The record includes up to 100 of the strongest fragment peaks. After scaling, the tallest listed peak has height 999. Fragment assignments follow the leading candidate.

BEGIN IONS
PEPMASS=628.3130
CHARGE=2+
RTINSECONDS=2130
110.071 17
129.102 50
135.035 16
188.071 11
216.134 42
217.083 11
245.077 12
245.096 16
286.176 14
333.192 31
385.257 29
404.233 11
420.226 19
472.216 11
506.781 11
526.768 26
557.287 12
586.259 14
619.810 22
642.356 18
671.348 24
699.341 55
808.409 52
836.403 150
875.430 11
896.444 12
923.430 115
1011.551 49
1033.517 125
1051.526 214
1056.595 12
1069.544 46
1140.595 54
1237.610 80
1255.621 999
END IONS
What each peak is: [(333.192, "y2 +KW"), (420.226, "y3 +S"), (557.287, "y4 +H"), (1011.551, "y8"), (1140.595, "y9 +E"), (245.077, "b2 +DE"), (472.216, "b4 +AR"), (586.259, "b5 +N"), (699.341, "b6 +L"), (836.403, "b7 +H"), (923.430, "b8 +S"), (1051.526, "b9 +K"), (1033.517, "b9-H2O"), (217.083, "a2"), (671.348, "a6"), (808.409, "a7"), (1255.621, "parent"), (110.071, "imm(H)")]
Peptide matches:
- DEARNLHSKW	0.99
Formula: C54H82N18O17
Intensity explained: 82%
Source protein: Spectrin beta chain, non-erythrocytic 1 (SPTBN1, Q01082)
Residues: 1304-1313
Observed mass: 1254.611 Da

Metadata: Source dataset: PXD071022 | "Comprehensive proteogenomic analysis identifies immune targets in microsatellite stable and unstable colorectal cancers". The sample was prepared from Homo sapiens. Recorded for this sample: material: primary tumor tissue (large intestine); clinical group: colorectal adenocarcinoma; extract: HLA class I peptides (W6/32 immunoprecipitation). Enzyme: none (no digestion step). Spectra were acquired on Orbitrap Ascend.